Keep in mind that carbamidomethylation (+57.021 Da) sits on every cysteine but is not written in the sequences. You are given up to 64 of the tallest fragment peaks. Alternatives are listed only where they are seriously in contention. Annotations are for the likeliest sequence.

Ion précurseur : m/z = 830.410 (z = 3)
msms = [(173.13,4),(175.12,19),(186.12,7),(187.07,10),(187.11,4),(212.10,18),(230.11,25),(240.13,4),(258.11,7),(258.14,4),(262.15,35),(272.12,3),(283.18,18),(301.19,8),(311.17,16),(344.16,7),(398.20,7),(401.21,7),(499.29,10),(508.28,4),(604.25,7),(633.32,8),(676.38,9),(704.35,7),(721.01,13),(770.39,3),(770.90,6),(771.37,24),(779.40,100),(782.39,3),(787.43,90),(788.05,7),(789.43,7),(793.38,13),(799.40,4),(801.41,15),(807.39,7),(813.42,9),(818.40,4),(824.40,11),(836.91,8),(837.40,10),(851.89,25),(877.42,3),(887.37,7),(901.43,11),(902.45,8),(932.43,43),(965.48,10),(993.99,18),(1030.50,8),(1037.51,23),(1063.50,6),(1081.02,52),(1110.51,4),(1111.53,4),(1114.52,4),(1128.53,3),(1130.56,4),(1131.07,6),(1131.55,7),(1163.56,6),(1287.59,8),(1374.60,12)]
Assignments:
175.12: y1
262.15: y2
787.43: y7
902.45: y8
779.40: y14²⁺
836.91: y15²⁺
901.43: y16²⁺
965.48: y17²⁺
993.99: y18²⁺
1037.51: y19²⁺
1081.02: y20²⁺
1130.56: y21²⁺
230.11: b3
932.43: b10
851.89: b17²⁺
212.10: b3-H2O
311.17: b4-H2O
398.20: b5-H2O
799.40: b9-H2O
1111.53: b12-NH3
824.40: p-H2O³⁺
186.12: internal GK
187.11: internal VS
240.13: internal KE-H2O
258.14: internal KE
837.40: y15²⁺+i
1131.07: y21²⁺+i
Proposed peptides:
* AGTVSSGKEDPVSSREDPISVESR (0.99)
PTMs: none
Molecular formula: C101H169N31O42
Matched intensity: 66%
Bond coverage: 12 of 23
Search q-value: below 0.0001
From protein: G protein-regulated inducer of neurite outgrowth 1 (GPRIN1, H9FPJ5)
Protein positions: 448-471
Taxon: Macaca mulatta
Stretches of unproven order: A1-T3, P11-E16, P18-E22

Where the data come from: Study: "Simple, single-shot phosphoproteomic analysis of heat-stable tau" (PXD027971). The study's record names Macaca mulatta and Rattus norvegicus. Enzymatic digestion was performed using trypsin. Data were collected on Q Exactive.